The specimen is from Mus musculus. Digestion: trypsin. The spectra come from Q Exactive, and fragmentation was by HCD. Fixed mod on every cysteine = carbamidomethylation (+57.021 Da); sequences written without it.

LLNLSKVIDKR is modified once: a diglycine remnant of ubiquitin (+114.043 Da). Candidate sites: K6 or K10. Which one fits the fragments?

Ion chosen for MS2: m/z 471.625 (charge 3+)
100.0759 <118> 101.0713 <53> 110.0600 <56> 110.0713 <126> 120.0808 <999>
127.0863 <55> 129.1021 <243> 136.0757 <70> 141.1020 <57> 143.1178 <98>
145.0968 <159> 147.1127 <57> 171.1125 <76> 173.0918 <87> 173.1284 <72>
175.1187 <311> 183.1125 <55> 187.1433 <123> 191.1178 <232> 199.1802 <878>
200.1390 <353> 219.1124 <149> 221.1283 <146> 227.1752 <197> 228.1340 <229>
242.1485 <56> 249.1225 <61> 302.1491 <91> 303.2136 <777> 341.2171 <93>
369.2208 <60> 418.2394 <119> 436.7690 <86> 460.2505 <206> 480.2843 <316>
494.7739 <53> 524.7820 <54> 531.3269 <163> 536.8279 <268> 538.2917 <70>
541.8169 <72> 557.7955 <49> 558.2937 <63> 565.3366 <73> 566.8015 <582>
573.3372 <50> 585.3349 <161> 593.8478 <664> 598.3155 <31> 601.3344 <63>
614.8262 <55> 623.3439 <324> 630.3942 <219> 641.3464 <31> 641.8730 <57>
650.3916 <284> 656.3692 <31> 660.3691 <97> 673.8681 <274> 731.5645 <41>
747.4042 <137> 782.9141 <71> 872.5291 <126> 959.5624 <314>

The observation of y2 at 303.2136, y4 at 531.3269 and y5 at 630.3942 is consistent with K6 and inconsistent with K10. The site is K6, and the peptide is written LLNLSK[GG]VIDKR.

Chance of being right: 0.99
Identified fragments: 175.12 is y1, 303.21 is y2, 418.24 is y3, 531.33 is y4, 630.39 is y5, 872.53 is y6, 436.77 is y6++, 959.56 is y7, 480.28 is y7++, 536.83 is y8++, 593.85 is y9++, 650.39 is y10++, 227.18 is b2, 341.22 is b3, 585.33 is y9-NH3++, 641.87 is y10-NH3++, 199.18 is a2, 200.14 is int(LN-CO), 228.13 is int(LN)